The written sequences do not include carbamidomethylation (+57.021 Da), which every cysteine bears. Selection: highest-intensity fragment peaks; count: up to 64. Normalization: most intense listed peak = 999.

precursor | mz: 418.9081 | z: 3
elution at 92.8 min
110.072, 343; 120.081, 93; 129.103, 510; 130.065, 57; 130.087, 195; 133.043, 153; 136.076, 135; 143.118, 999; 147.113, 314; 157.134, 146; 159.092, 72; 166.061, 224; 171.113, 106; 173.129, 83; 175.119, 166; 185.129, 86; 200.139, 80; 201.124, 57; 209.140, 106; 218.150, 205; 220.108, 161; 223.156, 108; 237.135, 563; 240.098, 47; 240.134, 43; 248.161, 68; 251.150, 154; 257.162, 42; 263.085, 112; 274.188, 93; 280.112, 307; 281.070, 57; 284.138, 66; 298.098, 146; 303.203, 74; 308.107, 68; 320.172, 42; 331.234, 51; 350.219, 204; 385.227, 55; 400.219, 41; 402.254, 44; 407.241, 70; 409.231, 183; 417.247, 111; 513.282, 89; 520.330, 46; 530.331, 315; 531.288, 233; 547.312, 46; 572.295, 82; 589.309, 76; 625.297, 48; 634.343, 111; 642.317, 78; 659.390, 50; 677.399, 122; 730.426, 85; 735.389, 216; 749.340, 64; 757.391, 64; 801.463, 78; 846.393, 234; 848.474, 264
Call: GIVHITSESLAK
Certainty: 99%
Mods: none | Elemental formula: C55H95N15O18 | Mass error: +3.6 ppm | Intensity explained: 41% | Cleavages seen: 8 of 11 | Protein match: Zinc fingers and homeoboxes protein 2 (ZHX2, Q9Y6X8) | Location: 497-508 | Protein's organism: Homo sapiens | Observed mass: 1253.702 Da | Stretches of unproven order: G1-I2, V3-H4, E8-S9
Fragment matches: 147.113 = y1 | 218.150 = y2 | 331.234 = y3 | 547.312 = y5 | 634.343 = y6 | 735.389 = y7 | 848.474 = y8 | 171.113 = b2 | 407.241 = b4 | 520.330 = b5 | 129.103 = y1-H2O | 130.087 = y1-NH3 | 200.139 = y2-H2O | 201.124 = y2-NH3 | 143.118 = a2 | 350.219 = int IVH | 110.072 = H immonium

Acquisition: This one is from Homo sapiens. Experimental condition: strain: HEK293T; material: cells; method: Q Exactive, data-dependent MS/MS. Cleaved with trypsin. Ion dissociation was performed by HCD.